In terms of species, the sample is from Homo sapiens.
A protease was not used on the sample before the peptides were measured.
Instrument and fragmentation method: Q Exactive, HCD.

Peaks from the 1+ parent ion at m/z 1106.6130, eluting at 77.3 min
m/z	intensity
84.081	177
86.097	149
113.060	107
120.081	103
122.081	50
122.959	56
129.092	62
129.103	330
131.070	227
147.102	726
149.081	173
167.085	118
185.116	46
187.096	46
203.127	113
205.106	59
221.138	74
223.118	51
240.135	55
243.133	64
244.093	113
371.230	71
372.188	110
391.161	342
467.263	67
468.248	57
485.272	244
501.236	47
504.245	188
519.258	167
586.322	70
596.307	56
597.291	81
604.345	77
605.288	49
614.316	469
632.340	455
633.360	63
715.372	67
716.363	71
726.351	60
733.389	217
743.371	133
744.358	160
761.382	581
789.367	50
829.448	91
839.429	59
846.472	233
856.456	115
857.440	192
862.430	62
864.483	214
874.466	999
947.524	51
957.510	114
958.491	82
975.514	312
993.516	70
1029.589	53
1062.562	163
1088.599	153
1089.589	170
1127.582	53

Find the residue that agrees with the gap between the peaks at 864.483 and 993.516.
Observed difference: 129.033. Matching residue: glutamate (E). Residue mass: 129.043.

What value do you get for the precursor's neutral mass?
1105.606 Da = 1 × (m/z − 1.00728).

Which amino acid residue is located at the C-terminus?
L/I = leucine or isoleucine.

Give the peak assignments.
* 84.081 = immonium K-NH3
* 86.097 = immonium L/I
* 120.081 = immonium F
* 243.133 = b2
* 244.093 = internal NE
* 371.230 = b3
* 372.188 = internal EKN
* 391.161 = internal NEF
* 467.263 = b4-H2O
* 468.248 = b4-NH3
* 485.272 = b4
* 504.245 = internal NEFI
* 519.258 = internal KNEF
* 586.322 = a5
* 596.307 = b5-H2O
* 597.291 = b5-NH3
* 614.316 = b5
* 733.389 = a6
* 743.371 = b6-H2O
* 744.358 = b6-NH3
* 761.382 = b6
* 846.472 = y7-H2O
* 856.456 = b7-H2O
* 857.440 = b7-NH3
* 864.483 = y7
* 874.466 = b7
* 947.524 = a8
* 957.510 = b8-H2O
* 958.491 = b8-NH3
* 975.514 = b8
* 993.516 = y8
* 1088.599 = precursor-H2O
* 1089.589 = precursor-NH3

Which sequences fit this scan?
#1 LEKNEFITL, 99%